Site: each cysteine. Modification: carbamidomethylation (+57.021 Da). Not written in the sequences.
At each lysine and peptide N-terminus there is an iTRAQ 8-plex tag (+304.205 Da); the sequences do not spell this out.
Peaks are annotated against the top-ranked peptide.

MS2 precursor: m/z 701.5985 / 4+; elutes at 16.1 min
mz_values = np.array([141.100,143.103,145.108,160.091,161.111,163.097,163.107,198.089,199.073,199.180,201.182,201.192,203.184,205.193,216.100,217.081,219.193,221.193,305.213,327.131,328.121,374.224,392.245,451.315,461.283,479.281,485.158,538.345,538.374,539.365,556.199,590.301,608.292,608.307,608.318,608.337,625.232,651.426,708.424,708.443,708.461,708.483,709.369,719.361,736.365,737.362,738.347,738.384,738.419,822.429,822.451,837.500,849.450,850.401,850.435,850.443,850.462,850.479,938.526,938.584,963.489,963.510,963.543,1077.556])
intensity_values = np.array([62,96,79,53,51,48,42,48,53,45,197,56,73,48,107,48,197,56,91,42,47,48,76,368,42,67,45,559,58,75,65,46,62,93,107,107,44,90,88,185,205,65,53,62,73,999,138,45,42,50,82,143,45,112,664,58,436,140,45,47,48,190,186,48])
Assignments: 451.32 y1 +K, 538.35 y2 +S, 651.43 y3 +L, 708.46 y4 +G, 837.50 y5 +E, 392.25 b1 +S, 479.28 b2 +S, 608.32 b3 +E, 737.36 b4 +E, 850.44 b5 +I, 963.54 b6 +I, 1077.56 b7 +N, 590.30 b3-H2O, 719.36 b4-H2O, 709.37 a4, 822.45 a5, 305.21 cleaved tag
Best candidate: SSEEIINTGNDASENTEGLSK
Assignment confidence: 99%
Also possible: -
Formula: C101[13C]14H191N31[15N]2O47
Theoretical neutral mass: 2802.3980 Da
Precursor error: -11.8 ppm
Bonds covered: 12 of 20
Residues whose order the peaks leave open: T8-T16

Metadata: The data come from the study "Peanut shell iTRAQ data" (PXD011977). Sample species: Arachis hypogaea. Recorded for this sample: run type: fraction series; material: shell; extract: high-pH reversed-phase peptide fraction; itraq channels: mixed treatment conditions. Enzyme: trypsin. Acquisition was done on TripleTOF 5600.